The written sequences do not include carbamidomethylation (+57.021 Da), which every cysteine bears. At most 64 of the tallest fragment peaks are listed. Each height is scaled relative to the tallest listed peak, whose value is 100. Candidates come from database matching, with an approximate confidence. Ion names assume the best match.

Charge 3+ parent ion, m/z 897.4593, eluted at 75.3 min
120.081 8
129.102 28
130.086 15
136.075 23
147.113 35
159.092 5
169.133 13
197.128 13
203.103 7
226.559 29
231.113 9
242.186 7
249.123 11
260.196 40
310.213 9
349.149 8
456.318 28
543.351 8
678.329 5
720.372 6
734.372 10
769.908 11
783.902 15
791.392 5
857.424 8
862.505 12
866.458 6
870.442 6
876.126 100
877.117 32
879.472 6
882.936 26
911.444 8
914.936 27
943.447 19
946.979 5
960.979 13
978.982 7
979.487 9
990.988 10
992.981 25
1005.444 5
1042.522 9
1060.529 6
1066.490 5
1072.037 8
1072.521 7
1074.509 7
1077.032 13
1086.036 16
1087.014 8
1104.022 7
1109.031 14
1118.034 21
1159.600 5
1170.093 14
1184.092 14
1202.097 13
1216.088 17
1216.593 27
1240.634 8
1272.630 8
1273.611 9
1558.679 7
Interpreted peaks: y1+ = 147.113 | y2+ = 260.196 | y4+ = 456.318 | y5+ = 543.351 | y8+ = 862.505 | y20++ = 1159.600 | b12++ = 734.372 | b13++ = 783.902 | b14++ = 857.424 | b15++ = 914.936 | b16++ = 943.447 | b17++ = 992.981 | b18++ = 1074.509 | b19++ = 1118.034 | b21++ = 1216.088 | b22++ = 1272.630 | y1-H2O+ = 129.102 | y1-NH3+ = 130.086 | y2-H2O+ = 242.186 | b19-H2O++ = 1109.031 | parent-CH4SO+++ = 876.126 | int(PVL) = 310.213 | Imm-Y = 136.075 | Imm-W = 159.092 | b21++ isotope = 1216.593
Likeliest peptide: SERNERPEIGWIVM[+15.9949]DGVYSPVLK
Probability: 0.99
Close rivals: none close
Modifications: oxidation on M14; Precursor mass error: +1.0 ppm; Explained intensity: 56%; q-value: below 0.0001; Source protein: DNA-directed RNA polymerase subunit alpha (rpoA, H9UD69); Position in protein: 158-180; Organism: Fervidobacterium pennivorans; Precursor neutral mass: 2689.356 Da; Termini: one end was not made by the enzyme

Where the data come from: Sample species: Fervidobacterium pennivorans DSM 9078. Experimental condition: strain: DSM 9078; genome: CP003260. Proteins were digested with trypsin. The mass spectrometer used for acquisition was Orbitrap Exploris 480.